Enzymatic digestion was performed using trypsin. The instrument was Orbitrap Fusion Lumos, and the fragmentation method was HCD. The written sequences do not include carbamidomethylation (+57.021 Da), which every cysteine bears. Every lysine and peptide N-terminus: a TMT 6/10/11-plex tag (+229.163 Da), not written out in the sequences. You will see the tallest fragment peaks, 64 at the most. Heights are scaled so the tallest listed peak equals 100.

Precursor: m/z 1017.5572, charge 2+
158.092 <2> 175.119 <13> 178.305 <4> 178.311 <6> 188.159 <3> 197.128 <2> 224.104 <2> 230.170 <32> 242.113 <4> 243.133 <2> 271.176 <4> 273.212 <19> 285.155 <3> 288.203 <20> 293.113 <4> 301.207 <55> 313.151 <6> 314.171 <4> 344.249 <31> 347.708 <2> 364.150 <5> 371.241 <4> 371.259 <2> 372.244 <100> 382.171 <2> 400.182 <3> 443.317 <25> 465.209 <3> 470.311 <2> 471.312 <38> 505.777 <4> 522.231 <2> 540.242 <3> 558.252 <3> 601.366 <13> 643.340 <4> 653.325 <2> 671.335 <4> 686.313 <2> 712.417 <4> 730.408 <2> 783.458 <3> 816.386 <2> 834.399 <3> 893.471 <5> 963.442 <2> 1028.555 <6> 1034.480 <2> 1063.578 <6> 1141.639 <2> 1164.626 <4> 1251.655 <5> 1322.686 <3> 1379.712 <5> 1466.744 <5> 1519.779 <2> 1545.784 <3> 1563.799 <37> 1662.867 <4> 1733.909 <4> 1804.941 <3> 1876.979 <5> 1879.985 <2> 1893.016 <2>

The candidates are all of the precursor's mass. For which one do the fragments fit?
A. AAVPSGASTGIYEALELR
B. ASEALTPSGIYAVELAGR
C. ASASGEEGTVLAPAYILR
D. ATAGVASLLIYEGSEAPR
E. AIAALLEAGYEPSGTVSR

A, sequence AAVPSGASTGIYEALELR.

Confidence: 99%
Fragment ions: y1-NH3 at 158.092, y1 at 175.119, int. VP at 197.128, int. PSG-H2O at 224.104, cleaved tag at 230.170, int. PSG at 242.113, int. LE at 243.133, y2-NH3 at 271.176, a1 at 273.212, y2 at 288.203, int. YE at 293.113, b1 at 301.207, int. PSGA at 313.151, int. EAL at 314.171, a2 at 344.249, int. YEA at 364.150, b2 at 372.244, int. PSGAS at 400.182, a3 at 443.317, b3 at 471.312, y5 at 601.366, b6 at 712.417, y6 at 730.408, b7 at 783.458, y7 at 893.471, b10 at 1028.555, y9 at 1063.578, b11 at 1141.639, y10 at 1164.626, y11 at 1251.655, y12 at 1322.686, y13 at 1379.712, y14 at 1466.744, y15-H2O at 1545.784, y15 at 1563.799, y16 at 1662.867, y17 at 1733.909